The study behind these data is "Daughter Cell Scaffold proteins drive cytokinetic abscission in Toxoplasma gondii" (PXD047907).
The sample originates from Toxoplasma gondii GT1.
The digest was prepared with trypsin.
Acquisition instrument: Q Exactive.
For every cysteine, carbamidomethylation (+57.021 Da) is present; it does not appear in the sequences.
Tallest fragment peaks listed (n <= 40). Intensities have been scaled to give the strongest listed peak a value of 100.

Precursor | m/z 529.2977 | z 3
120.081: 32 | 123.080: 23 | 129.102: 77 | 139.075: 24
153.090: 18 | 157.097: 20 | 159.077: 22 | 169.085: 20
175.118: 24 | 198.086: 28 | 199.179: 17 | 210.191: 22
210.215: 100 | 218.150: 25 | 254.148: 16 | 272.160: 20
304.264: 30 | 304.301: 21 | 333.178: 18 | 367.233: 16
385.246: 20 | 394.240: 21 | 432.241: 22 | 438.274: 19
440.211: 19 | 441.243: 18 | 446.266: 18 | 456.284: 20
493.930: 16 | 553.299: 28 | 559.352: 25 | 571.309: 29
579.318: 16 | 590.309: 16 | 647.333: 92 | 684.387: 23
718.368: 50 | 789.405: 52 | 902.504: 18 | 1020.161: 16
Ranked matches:
* ADIISALLAAGSAVDAK - near certain, 99%
Modifications: none; Mass error: -0.6 ppm; Explained intensity: 44%; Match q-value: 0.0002; Species: Toxoplasma gondii; Stretches of unproven order: A1-A6, S12-A13, A16-K17
Peaks accounted for: 218.150 y2, 333.178 y3, 432.241 y4, 590.309 y6, 647.333 y7, 718.368 y8, 789.405 y9, 902.504 y10, 571.309 b6, 684.387 b7, 129.102 y1-18, 553.299 b6-18, 159.077 a2, 272.160 a3